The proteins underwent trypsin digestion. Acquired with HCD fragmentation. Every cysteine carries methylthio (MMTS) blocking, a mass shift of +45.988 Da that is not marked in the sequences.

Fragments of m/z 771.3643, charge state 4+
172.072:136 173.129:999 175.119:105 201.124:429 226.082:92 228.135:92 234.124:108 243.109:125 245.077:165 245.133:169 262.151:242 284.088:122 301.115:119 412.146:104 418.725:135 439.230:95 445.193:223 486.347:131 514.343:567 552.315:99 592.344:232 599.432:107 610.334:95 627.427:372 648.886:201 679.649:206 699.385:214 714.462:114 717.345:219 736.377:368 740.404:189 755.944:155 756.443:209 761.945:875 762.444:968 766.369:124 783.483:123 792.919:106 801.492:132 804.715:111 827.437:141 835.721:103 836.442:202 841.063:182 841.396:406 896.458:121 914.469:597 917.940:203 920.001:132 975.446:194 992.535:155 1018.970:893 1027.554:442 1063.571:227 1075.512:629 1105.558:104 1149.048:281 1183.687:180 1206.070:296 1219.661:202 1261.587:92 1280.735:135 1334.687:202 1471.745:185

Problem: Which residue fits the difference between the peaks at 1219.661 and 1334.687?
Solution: The observed gap, 115.026, agrees with the residue mass of aspartate (D), 115.027.

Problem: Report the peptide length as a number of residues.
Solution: Residues: 27.

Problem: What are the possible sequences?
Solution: SIEDVQNFLSDCTIHDGVAGVHFIYTR
Match confidence: 99%

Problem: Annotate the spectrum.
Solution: 173.129 (a2); 175.119 (y1); 201.124 (b2); 228.135 (internal-VQ); 243.109 (internal-QN); 245.077 (internal-ED); 418.725 (y6²⁺); 439.230 (y3); 445.193 (b4); 552.315 (y4); 610.334 (y11²⁺); 679.649 (y18³⁺); 699.385 (y5); 717.345 (y19³⁺); 736.377 (y13²⁺); 766.369 (y20³⁺); 792.919 (y14²⁺); 836.442 (y6); 917.940 (y16²⁺); 975.446 (y17²⁺); 992.535 (y8); 1018.970 (y18²⁺); 1063.571 (y9); 1075.512 (y19²⁺); 1149.048 (y20²⁺); 1206.070 (y21²⁺); 1219.661 (y11); 1261.587 (y22-NH3²⁺); 1334.687 (y12); 1471.745 (y13)

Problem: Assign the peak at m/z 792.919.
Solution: m/z 792.919: y14²⁺, the last 14 residues (IHDGVAGVHFIYTR), charge 2+.